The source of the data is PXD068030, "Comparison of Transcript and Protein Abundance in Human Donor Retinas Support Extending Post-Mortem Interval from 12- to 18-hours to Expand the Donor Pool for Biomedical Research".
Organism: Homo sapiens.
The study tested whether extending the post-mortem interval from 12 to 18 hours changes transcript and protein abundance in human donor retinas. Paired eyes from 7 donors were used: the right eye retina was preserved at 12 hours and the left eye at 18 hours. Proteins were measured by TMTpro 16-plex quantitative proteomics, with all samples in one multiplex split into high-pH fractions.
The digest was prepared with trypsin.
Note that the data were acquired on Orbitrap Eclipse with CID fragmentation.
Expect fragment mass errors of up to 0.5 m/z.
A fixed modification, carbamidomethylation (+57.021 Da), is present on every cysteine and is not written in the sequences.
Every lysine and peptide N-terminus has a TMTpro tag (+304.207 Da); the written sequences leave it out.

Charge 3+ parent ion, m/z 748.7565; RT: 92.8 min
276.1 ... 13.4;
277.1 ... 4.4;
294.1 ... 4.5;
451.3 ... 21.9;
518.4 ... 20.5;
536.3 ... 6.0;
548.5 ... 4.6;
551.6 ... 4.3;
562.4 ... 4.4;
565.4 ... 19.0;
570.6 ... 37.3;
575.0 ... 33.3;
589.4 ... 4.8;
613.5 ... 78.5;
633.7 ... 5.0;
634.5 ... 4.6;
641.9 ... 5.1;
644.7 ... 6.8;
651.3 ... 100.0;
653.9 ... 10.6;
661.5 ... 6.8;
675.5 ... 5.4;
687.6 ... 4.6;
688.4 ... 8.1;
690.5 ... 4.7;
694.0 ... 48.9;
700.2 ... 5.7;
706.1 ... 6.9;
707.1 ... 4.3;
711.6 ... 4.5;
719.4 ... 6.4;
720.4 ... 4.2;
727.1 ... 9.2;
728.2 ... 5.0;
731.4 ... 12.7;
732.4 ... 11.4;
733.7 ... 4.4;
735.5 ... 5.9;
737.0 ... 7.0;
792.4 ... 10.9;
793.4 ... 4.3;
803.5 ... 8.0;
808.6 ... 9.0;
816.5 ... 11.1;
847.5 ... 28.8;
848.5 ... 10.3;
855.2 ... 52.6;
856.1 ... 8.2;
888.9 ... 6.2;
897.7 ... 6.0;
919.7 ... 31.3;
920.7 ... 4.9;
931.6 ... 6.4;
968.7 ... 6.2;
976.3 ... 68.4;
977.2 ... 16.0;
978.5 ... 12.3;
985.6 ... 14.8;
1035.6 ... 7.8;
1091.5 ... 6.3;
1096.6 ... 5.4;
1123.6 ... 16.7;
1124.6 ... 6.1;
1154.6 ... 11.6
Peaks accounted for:
* 276.1 = y2-H2O
* 294.1 = y2
* 518.4 = b7++
* 536.3 = y4
* 575.0 = b8++
* 727.1 = y9++
* 792.4 = b5
* 793.4 = b5 isotope
* 855.2 = b10++
* 919.7 = b11++
* 968.7 = y5
* 976.3 = b12++
* 978.5 = b6
* 1035.6 = b7
* 1096.6 = y6
Proposed peptides:
* SADTLWGIQKELQF (firm, 99%)
Molecular formula: C91[13C]14H164N20[15N]4O29 | Calculated mass: 2243.2447 Da | Share of listed intensity explained: 31% | Bond coverage: 8 of 13 | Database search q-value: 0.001 | From protein: L-lactate dehydrogenase A chain (LDHA, P00338) | Position in protein: 319-332 | Organism: Homo sapiens | Observed mass: 2243.248 Da